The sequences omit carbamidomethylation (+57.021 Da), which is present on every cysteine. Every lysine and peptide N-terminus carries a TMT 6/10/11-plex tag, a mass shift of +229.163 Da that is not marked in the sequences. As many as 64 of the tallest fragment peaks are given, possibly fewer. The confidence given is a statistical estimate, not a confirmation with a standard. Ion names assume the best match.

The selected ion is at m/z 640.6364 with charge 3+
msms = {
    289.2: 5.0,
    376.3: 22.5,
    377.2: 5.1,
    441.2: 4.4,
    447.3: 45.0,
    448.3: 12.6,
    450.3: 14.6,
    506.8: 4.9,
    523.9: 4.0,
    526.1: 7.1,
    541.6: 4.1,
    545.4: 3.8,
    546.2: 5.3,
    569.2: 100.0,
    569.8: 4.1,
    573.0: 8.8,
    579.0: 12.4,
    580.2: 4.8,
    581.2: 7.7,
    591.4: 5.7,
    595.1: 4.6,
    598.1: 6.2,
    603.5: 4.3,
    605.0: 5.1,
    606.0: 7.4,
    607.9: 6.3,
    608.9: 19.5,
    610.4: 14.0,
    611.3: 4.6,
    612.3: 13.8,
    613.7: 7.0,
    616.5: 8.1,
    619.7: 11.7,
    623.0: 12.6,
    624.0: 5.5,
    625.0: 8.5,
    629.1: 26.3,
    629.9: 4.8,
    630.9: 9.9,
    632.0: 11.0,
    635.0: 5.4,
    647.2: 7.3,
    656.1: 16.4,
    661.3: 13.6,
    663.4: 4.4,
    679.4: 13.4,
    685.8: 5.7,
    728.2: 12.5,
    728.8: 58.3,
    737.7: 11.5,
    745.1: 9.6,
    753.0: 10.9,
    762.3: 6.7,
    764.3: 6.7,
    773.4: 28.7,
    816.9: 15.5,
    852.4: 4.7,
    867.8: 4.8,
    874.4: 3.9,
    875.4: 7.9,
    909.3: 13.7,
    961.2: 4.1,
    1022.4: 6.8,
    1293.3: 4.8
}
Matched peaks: 289.2 [a1] | 376.3 [y1] | 377.2 [y1 isotope] | 447.3 [y2] | 448.3 [y2 isotope] | 523.9 [y7 2+] | 610.4 [y3] | 611.3 [y3 isotope] | 612.3 [b9 2+] | 623.0 [y9-H2O 2+] | 632.0 [y9 2+] | 656.1 [b10 2+] | 679.4 [y4-H2O] | 728.8 [b11-H2O 2+ or y11-H2O 2+] | 737.7 [y11 2+ or b11 2+] | 773.4 [b5] | 874.4 [b6]
Putative peptide: SEDPDTSM[Oxidation]DSYAK
Reliability: firm
Modified residues: oxidation on M8 | Elemental formula: C74[13C]8H128N16[15N]2O32S | Calculated monoisotopic mass: 1918.8872 Da | Precursor mass error: +0.1 ppm | Intensity explained: 38% | Backbone bonds with an ion: 7 of 12 | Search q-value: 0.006 | Source protein: Carnitine O-palmitoyltransferase 1, liver isoform (CPT1A, P50416) | Organism: Homo sapiens | Order taken from the database: S1-P4, S7-D9

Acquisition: Organism(s): Homo sapiens. Conditions of this sample: run type: fraction series; strain: Jurkat; material: cells; health: T-cell acute lymphoblastic leukemia cell line; time: 4 hours; tmt channels: vehicle (DMSO) x3, ALV1 1 µM, ALV2 1 µM; fraction: 2. Enzyme used for proteolysis: trypsin. For these measurements the instrument was Orbitrap Fusion Lumos and fragmentation was done by CID. Expect fragment mass errors of up to 0.5 m/z.